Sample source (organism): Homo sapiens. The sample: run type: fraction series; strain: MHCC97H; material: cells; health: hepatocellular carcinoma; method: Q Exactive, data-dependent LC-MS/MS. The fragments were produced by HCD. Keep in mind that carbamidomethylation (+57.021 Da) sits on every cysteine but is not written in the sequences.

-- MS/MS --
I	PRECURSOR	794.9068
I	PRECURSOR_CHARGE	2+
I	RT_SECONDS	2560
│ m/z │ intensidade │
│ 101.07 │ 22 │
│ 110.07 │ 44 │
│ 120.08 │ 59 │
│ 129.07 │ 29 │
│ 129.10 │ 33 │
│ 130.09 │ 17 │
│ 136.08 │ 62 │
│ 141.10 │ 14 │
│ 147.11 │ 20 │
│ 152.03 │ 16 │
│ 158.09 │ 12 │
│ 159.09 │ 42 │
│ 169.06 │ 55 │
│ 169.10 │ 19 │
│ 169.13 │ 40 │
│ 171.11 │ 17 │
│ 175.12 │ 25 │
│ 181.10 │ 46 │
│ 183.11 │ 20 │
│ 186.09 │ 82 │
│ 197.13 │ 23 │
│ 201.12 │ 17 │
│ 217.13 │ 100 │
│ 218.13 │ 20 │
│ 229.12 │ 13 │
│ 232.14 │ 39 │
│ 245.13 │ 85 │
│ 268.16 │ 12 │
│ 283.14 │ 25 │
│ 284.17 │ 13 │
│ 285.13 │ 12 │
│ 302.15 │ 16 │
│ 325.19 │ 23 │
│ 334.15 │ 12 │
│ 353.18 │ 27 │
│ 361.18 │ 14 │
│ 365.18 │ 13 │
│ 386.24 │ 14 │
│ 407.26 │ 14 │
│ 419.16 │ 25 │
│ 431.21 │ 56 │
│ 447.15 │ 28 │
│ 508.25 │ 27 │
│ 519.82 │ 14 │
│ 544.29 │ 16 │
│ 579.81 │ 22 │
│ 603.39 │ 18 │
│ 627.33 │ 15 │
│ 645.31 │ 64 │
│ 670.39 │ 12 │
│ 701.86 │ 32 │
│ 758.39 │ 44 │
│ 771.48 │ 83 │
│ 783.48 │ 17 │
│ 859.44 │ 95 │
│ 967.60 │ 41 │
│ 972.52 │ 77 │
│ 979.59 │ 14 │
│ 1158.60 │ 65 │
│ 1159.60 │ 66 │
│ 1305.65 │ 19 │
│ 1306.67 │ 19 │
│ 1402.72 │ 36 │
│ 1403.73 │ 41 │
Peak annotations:
175.12 y1 +R
232.14 y2 +G
361.18 y3 +E
508.25 y4 +F
645.31 y5 +H
758.39 y6 +L
859.44 y7 +T
972.52 y8 +L
1158.60 y9 +W
579.81 y9++
1402.72 y11 +PF
701.86 y11++
186.09 b2 +GQ
283.14 b3 +P
169.06 b2-NH3
158.09 a2
217.13 PF-CO internal
245.13 PF internal
285.13 HF internal
334.15 FW internal
431.21 PFW internal
544.29 PFWL internal
101.07 immonium Q
110.07 immonium H
120.08 immonium F
159.09 immonium W
1159.60 y9 M+1
1403.73 y11 M+1
Sequences that fit:
1. GQPFWLTLHFEGR picked at isotope +1 - 0.90
Mods: none
Elemental formula: C76H106N20O18
Share of listed intensity explained: 60%
Backbone bonds with an ion: 11 of 12
Source protein: Protein-glutamine gamma-glutamyltransferase 2 (TGM2, P21980)
Residues: 36-48
Taxon: Homo sapiens